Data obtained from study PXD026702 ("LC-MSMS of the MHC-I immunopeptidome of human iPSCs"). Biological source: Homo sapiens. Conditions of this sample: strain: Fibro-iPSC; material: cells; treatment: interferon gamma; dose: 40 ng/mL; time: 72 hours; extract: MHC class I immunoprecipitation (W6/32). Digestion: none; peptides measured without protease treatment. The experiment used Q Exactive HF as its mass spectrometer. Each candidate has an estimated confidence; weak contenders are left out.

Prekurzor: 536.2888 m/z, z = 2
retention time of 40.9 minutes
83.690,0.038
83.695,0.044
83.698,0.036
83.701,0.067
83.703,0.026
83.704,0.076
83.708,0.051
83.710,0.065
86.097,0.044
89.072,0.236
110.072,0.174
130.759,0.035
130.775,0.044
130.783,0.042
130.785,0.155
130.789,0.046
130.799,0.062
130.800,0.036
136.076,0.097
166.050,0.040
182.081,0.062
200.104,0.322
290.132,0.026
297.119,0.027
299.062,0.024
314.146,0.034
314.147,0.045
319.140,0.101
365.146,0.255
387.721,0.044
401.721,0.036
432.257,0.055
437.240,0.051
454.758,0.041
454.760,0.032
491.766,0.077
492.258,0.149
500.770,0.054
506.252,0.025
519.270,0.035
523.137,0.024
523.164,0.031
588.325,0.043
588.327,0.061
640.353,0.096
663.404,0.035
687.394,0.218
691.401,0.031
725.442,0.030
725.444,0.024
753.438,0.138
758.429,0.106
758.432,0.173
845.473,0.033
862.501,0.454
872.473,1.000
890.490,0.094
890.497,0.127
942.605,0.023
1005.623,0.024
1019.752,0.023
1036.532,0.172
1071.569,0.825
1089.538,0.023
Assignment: AQNAVRLHY
Assignment confidence: 99%
PTMs: none | Calculated monoisotopic mass: 1070.5621 Da | Precursor error: +0.9 ppm | Cleavages seen: 8 of 8 | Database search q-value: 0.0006 | Source protein: Catenin beta-1 (CTNNB1, P35222) | Residues: 481-489 | Species: Homo sapiens | Neutral mass: 1070.563 Da
Fragment assignments: 86.097: imm(L/I), 110.072: imm(H), 136.076: imm(Y), 182.081: y1, 200.104: b2, 297.119: b3-NH3, 314.146: b3, 314.147: int(QNA), 319.140: y2, 437.240: b8-NH3^2, 492.258: y8-NH3^2, 500.770: y8^2, 588.325: y4, 640.353: b6, 687.394: y5, 725.442: a7, 753.438: b7, 758.432: y6, 862.501: a8, 872.473: y7, 890.497: b8, 1071.569: precursor